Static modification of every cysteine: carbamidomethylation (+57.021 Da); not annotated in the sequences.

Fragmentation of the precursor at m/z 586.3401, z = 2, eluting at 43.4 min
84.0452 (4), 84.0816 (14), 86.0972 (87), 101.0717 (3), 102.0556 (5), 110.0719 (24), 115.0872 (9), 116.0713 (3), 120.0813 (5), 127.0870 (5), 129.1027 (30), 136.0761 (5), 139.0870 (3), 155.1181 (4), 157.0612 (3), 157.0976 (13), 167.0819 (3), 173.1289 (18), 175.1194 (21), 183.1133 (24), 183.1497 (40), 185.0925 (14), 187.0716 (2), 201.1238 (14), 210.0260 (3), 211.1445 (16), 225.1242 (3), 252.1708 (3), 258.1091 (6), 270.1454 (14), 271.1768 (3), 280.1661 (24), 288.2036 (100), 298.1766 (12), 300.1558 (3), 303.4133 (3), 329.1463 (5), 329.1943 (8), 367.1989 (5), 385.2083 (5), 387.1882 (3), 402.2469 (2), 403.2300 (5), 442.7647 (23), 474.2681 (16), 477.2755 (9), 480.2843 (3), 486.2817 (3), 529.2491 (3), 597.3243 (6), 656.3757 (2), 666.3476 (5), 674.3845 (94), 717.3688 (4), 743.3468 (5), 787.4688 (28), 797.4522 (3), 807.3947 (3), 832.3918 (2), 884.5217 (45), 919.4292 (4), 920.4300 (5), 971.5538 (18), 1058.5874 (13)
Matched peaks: {"y1": 175.1194, "y2": 288.2036, "y3": 403.2300, "y4": 474.2681, "y6": 674.3845, "y7": 787.4688, "y8": 884.5217, "y8 2+": 442.7647, "y9": 971.5538, "y9 2+": 486.2817, "y10": 1058.5874, "b2": 201.1238, "b4": 385.2083, "y2-NH3": 271.1768, "y6-H2O": 656.3757, "y9-H2O 2+": 477.2755, "b2-H2O": 183.1133, "b3-H2O": 270.1454, "b4-H2O": 367.1989, "b5-H2O": 480.2843, "a2": 173.1289, "internal SP-CO": 157.0976, "internal SP-H2O": 167.0819, "internal PI-CO": 183.1497, "internal SP": 185.0925, "internal AD": 187.0716, "internal PI": 211.1445, "internal SPI-H2O": 280.1661, "internal SPI": 298.1766, "internal LAD": 300.1558, "internal SLAD": 387.1882, "internal PISLAD": 597.3243, "imm. L/I": 86.0972}
Putative IDs: {"LSSPISLADIR": "99%"}
Modifications: none | Chemical formula: C51H90N14O17 | Calculated mass: 1170.6608 Da | Mass error: +4.1 ppm | Matched intensity: 79% | Cleavages seen: 9 of 10 | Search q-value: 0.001 | Protein match: UDP-3-O-acylglucosamine N-acyltransferase (lpxD, A0A0S4KVY2) | Position in protein: 6-16 | Taxon: Candidatus Nitrospira

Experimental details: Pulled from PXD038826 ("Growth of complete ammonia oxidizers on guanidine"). Organism: Candidatus Nitrospira inopinata. Cells lysed in urea/thiourea, reduced with DTT, alkylated with iodoacetamide, trypsin digested, desalted on C18 ZipTips; nanoLC-MS on Q Exactive HF, Orbitrap MS 350-1550 m/z at 120,000 resolution. Proteolysis: trypsin. Spectra were acquired by HCD fragmentation; the instrument was Q Exactive HF.